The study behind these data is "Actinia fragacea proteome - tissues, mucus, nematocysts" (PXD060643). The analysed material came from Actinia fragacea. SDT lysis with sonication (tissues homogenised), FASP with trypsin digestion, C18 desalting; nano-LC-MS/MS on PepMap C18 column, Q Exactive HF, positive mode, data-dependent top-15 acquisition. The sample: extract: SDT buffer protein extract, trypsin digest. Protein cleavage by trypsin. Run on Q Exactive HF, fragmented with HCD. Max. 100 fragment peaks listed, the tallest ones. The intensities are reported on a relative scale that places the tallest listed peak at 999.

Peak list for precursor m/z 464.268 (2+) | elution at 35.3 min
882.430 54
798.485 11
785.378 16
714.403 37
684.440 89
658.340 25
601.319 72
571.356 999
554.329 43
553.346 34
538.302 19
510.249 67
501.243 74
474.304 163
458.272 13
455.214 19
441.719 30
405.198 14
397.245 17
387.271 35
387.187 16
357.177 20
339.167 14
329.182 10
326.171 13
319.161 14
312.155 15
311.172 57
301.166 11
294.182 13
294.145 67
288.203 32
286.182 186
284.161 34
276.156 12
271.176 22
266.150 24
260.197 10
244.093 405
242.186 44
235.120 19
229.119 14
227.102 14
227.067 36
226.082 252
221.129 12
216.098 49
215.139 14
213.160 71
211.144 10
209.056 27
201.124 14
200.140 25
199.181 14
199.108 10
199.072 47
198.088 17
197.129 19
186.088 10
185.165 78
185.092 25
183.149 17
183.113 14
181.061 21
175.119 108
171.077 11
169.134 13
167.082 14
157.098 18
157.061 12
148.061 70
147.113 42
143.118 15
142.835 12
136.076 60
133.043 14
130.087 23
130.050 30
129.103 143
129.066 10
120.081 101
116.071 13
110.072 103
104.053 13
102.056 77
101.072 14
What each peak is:
102.056: a1
157.098: internal PS-28
167.082: internal PS-18
175.119: y1
183.149: internal IP-28
185.092: internal PS
185.165: internal VL-28
211.144: internal IP
213.160: internal VL
216.098: a2
226.082: b2-18
227.067: b2-17
244.093: b2
266.150: internal PSV-18
271.176: y2-17
284.161: internal PSV
286.182: y5^2
288.203: y2
329.182: a3
339.167: b3-18
357.177: b3
387.271: y3
397.245: internal IPSV
474.304: y4
553.346: y5-18
554.329: y5-17
571.356: y5
684.440: y6
798.485: y7
Ranking:
* ENIPSVLR - confident
Chemical formula: C40H70N12O13 | From protein: Alanine--glyoxylate aminotransferase (LOC116300507, A0A6P8ICF4) | Position in protein: 376-383 | Observed mass: 926.521 Da | Order not shown by the fragments: none